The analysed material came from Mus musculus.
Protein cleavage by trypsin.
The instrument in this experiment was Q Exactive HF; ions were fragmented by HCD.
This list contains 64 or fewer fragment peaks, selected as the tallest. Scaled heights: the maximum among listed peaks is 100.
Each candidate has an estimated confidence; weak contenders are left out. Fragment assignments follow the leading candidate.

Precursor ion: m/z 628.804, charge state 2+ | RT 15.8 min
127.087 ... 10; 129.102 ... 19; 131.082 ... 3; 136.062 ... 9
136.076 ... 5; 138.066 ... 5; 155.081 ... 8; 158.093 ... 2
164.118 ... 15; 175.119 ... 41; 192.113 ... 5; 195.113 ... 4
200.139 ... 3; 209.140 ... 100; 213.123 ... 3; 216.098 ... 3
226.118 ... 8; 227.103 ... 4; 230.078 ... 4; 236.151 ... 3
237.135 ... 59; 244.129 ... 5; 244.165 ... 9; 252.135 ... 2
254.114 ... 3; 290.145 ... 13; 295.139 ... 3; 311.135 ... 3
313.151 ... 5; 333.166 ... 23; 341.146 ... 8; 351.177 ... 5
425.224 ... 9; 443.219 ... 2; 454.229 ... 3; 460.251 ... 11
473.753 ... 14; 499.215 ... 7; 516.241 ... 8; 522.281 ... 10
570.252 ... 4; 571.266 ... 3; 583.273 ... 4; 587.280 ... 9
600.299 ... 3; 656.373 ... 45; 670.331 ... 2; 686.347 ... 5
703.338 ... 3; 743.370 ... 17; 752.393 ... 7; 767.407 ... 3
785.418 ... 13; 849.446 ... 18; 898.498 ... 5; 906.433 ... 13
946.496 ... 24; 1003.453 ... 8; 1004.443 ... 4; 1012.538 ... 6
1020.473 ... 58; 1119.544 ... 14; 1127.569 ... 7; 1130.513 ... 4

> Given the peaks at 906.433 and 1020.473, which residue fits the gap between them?
The separation is 114.040, consistent with asparagine (N) at residue mass 114.043.

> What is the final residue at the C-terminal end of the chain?
Arginine, i.e. R.

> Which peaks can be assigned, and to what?
y1 +R at 175.119, y2 +D at 290.145, y4 +PE at 516.241, y5 +A at 587.280, y6 +V at 686.347, y7 +G at 743.370, y8 +Y at 906.433, y9 +N at 1020.473, y10 +V at 1119.544, b2 +HV at 237.135, b3 +N at 351.177, b5 +YG at 571.266, b6 +V at 670.331, y1-NH3 at 158.093, y4-NH3 at 499.215, y5-NH3 at 570.252, y9-NH3 at 1003.453, b3-H2O at 333.166, a2 at 209.140, internal PE at 227.103, Y immonium at 136.076

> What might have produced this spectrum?
HVNYGVAPEDR
Conf.: 99%

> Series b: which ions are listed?
b2, b3, b5 and b6.

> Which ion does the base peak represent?
The ion a2 gives the peak at m/z 209.140; it corresponds to the first 2 residues (HV), charge 1+, minus CO.

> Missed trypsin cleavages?
None present.